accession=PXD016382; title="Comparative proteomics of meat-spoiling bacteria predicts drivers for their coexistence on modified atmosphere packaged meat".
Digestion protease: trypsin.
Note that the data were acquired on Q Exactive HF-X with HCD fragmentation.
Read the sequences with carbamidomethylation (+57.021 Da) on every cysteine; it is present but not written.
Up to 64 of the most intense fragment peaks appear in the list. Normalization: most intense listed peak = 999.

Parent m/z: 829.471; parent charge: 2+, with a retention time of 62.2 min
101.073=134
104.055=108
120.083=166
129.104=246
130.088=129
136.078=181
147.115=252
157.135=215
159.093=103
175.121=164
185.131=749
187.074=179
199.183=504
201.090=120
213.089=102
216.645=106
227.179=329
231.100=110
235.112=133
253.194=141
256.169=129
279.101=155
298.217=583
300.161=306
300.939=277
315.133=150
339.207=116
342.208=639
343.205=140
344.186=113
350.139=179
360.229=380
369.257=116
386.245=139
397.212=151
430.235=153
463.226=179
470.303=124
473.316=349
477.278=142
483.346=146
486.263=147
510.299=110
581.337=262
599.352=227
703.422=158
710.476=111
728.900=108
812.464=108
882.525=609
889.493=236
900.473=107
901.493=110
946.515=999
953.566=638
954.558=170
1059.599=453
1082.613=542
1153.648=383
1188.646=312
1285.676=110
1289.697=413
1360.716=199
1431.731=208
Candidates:
1. LALATELGADMVINVK, probability 90%
Share of listed intensity explained: 46%; Cleavages seen: 11 of 15; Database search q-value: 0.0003; Measured neutral mass: 1656.927 Da
What each peak is:
101.073=134 (n/a)
104.055=108 (imm(M))
120.083=166 (n/a)
129.104=246 (y1-H2O)
130.088=129 (y1-NH3)
136.078=181 (n/a)
147.115=252 (y1)
157.135=215 (a2)
159.093=103 (n/a)
175.121=164 (n/a)
185.131=749 (b2)
187.074=179 (n/a)
199.183=504 (n/a)
201.090=120 (n/a)
213.089=102 (n/a)
216.645=106 (n/a)
227.179=329 (n/a)
231.100=110 (n/a)
235.112=133 (n/a)
253.194=141 (n/a)
256.169=129 (internal ALA)
279.101=155 (n/a)
298.217=583 (b3)
300.161=306 (internal ELG)
300.939=277 (n/a)
315.133=150 (n/a)
339.207=116 (n/a)
342.208=639 (n/a)
343.205=140 (y3-NH3)
344.186=113 (internal TEL)
350.139=179 (n/a)
360.229=380 (y3)
369.257=116 (b4)
386.245=139 (n/a)
397.212=151 (n/a)
430.235=153 (n/a)
463.226=179 (n/a)
470.303=124 (b5)
473.316=349 (y4)
477.278=142 (n/a)
483.346=146 (n/a)
486.263=147 (n/a)
510.299=110 (n/a)
581.337=262 (b6-H2O)
599.352=227 (b6)
703.422=158 (y6)
710.476=111 (n/a)
728.900=108 (y14-NH3++)
812.464=108 (n/a)
882.525=609 (n/a)
889.493=236 (y8)
900.473=107 (n/a)
901.493=110 (n/a)
946.515=999 (y9)
953.566=638 (n/a)
954.558=170 (n/a)
1059.599=453 (y10)
1082.613=542 (n/a)
1153.648=383 (n/a)
1188.646=312 (y11)
1285.676=110 (n/a)
1289.697=413 (y12)
1360.716=199 (n/a)
1431.731=208 (n/a)